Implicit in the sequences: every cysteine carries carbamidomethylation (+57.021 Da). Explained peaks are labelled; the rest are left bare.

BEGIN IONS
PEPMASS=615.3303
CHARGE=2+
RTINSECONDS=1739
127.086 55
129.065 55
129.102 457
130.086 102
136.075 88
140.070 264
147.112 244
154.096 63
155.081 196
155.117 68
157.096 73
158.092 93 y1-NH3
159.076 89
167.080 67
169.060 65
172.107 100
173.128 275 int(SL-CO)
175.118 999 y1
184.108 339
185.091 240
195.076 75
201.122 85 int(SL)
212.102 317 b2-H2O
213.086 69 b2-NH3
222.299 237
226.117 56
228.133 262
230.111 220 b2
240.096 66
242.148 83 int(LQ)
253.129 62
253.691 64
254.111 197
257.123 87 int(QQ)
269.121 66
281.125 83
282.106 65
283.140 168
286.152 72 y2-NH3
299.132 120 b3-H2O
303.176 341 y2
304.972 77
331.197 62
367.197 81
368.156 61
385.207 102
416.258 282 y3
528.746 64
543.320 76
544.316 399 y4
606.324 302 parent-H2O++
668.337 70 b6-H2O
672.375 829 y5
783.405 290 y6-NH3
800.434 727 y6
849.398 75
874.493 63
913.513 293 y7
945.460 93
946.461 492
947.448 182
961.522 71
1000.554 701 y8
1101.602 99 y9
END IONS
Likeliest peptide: QTSLQQQIQR 0.99
Molecular formula: C50H88N18O18
Theoretical neutral mass: 1228.6524 Da
Precursor error: -5.2 ppm
Intensity explained: 55%
Backbone bonds with an ion: 9 of 9
Species: Mus musculus
Neutral mass: 1228.646 Da

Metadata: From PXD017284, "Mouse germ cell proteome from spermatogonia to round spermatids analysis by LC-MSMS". The sample is from Mus musculus. Experimental condition: material: male germ cells; fraction: fraction 3. Proteins were digested with trypsin. Instrument = Q Exactive HF; fragmentation = HCD.